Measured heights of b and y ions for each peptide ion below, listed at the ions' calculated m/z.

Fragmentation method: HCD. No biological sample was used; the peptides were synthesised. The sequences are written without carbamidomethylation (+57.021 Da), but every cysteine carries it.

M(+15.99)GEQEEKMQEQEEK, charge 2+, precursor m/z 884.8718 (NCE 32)
147.113 36 y1+
205.064 62 b2+
276.155 68 y2+
334.107 43 b3+
405.198 52 y3+
462.165 46 b4+
662.299 67 y5+
790.358 93 y6+
811.354 44 y13++
921.398 100 y7+
1049.493 80 y8+
1178.536 94 y9+
1435.637 42 y11+

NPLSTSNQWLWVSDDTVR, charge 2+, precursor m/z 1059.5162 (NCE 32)
175.119 34 y1+
212.103 35 b2+
274.187 7 y2+
325.187 50 b3+
375.235 24 y3+
412.219 13 b4+
490.262 24 y4+
600.299 7 b6+
605.289 10 y5+
692.321 77 y6+
714.342 5 b7+
791.389 50 y7+
842.400 10 b8+
977.469 100 y8+
1002.495 8 y17++
1028.480 18 b9+
1090.553 53 y9+
1276.632 49 y10+
1404.691 11 y11+
1518.734 17 y12+
1605.766 25 y13+
1706.813 15 y14+
1793.845 27 y15+

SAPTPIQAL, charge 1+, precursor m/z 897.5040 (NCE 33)
132.102 13 y1+
159.076 2 b2+
203.139 1 y2+
256.129 8 b3+
331.198 35 y3+
357.177 10 b4+
444.282 4 y4+
454.230 4 b5+
541.334 100 y5+
567.314 6 b6+
642.382 7 y6+
695.372 5 b7+
739.435 28 y7+
766.409 3 b8+
810.472 2 y8+

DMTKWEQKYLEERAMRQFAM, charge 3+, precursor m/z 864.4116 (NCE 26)
150.058 5 y1+
247.075 13 b2+
348.122 15 b3+
476.217 8 b4+
505.755 12 y8++
570.276 26 y9++
662.297 11 b5+
691.339 5 y11++
772.871 15 y12++
791.339 7 b6+
836.919 18 y13++
900.948 26 y14++
965.469 64 y15++
1058.509 100 y16++
1122.556 17 y17++
1173.080 10 y18++

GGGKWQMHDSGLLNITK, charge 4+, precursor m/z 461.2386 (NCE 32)
115.050 4 b2+
147.113 25 y1+
172.072 1 b3+
181.126 1 y3++
238.147 2 y4++
248.160 75 y2+
294.689 3 y5++
300.167 6 b4+
361.245 26 y3+
373.176 2 b7++
441.706 9 b8++
475.287 68 y4+
486.246 10 b5+
499.219 24 b9++
542.735 19 b10++
571.246 100 b11++
588.372 21 y5+
627.788 43 b12++
684.330 5 b13++
745.345 7 b7+
771.890 1 y13++
882.404 5 b8+
997.431 2 b9+
1141.484 5 b11+
1254.568 2 b12+

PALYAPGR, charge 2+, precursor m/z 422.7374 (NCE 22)
169.097 82 b2+
175.119 7 y1+
282.181 48 b3+
329.193 23 y3+
400.230 45 y4+
445.245 9 b4+
516.282 29 b5+
563.294 94 y5+
676.378 100 y6+
747.415 46 y7+

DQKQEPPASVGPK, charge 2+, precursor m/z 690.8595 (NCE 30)
244.093 23 b2+
244.166 5 y2+
301.187 16 y3+
372.188 6 b3+
500.246 21 b4+
569.317 50 y11++
629.289 22 b5+
633.346 7 y12++
752.430 100 y8+
881.473 41 y9+
1009.531 27 y10+

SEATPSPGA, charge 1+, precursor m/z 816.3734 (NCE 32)
217.082 10 b2+
244.129 100 y3+
288.119 8 b3+
331.161 10 y4+
389.167 12 b4+
428.214 36 y5+
529.262 5 y6+

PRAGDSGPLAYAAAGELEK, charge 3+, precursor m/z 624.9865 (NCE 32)
147.113 10 y1+
249.127 1 b5++
254.161 3 b2+
276.155 11 y2+
321.154 7 b7++
325.198 1 b3+
359.193 1 y7++
369.680 62 b8++
382.220 1 b4+
389.239 17 y3+
426.222 38 b9++
461.741 42 b10++
476.243 2 y9++
497.247 17 b5+
518.282 5 y4+
543.272 15 b11++
575.304 41 y5+
578.791 8 b12++
584.279 4 b6+
614.309 3 b13++
616.830 2 y12++
641.300 100 b7+
646.341 49 y6+
717.378 85 y7+
738.353 2 b8+
742.860 1 b16++
788.415 71 y8+
799.402 1 b17++
851.437 31 b9+
922.474 68 b10+
951.478 45 y9+
1022.515 22 y10+
1085.537 6 b11+
1135.599 4 y11+
1156.575 1 b12+

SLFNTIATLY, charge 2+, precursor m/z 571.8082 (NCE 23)
182.081 100 y1+
201.123 14 b2+
295.165 36 y2+
348.192 3 b3+
396.213 9 y3+
467.250 19 y4+
563.282 11 b5+
580.334 7 y5+
676.366 13 b6+
747.404 5 b7+
848.451 23 b8+
942.493 4 y8+
961.535 8 b9+

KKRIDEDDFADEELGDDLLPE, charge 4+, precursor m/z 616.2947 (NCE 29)
129.102 4 b2++
148.060 8 y1+
245.113 100 y2+
334.173 1 b8+++
358.197 3 y3+
443.243 1 b7++
488.232 1 b12+++
500.757 2 b8++
531.246 1 b13+++
568.941 1 b14+++
574.291 7 b9++
609.809 13 b10++
626.290 1 b16+++
641.409 1 b5+
664.632 2 b17+++
667.323 23 b11++
731.844 28 b12++
796.365 61 b13++
852.907 6 b14++
871.441 1 y8+
881.418 1 b15++
885.479 1 b7+
938.932 2 b16++
996.445 20 b17++
1000.506 1 b8+
1052.987 15 b18++
1218.611 1 b10+
1333.638 1 b11+

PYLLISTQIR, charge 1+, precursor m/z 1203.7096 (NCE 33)
175.119 30 y1+
261.123 40 b2+
288.203 9 y2+
374.207 100 b3+
416.262 6 y3+
487.292 77 b4+
517.309 5 y4+
600.376 27 b5+
604.341 8 y5+
687.408 10 b6+
717.425 3 y6+
830.509 3 y7+
916.514 10 b8+
943.594 3 y8+
1029.598 6 b9+
1106.657 2 y9+

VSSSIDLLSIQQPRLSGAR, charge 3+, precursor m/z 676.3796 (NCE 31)
175.119 6 y1+
187.108 19 b2+
246.156 1 y2+
274.140 1 b3+
303.178 1 y3+
361.172 4 b4+
378.727 4 y7++
390.210 1 y4+
442.757 5 y8++
474.256 2 b5+
503.294 1 y5+
506.786 9 y9++
563.328 15 y10++
589.283 3 b6+
606.844 67 y11++
659.395 1 y6+
663.386 64 y12++
702.367 1 b7+
719.928 41 y13++
777.442 100 y14++
815.451 1 b8+
833.984 23 y15++
877.500 19 y16++
921.016 30 y17++
964.532 24 y18++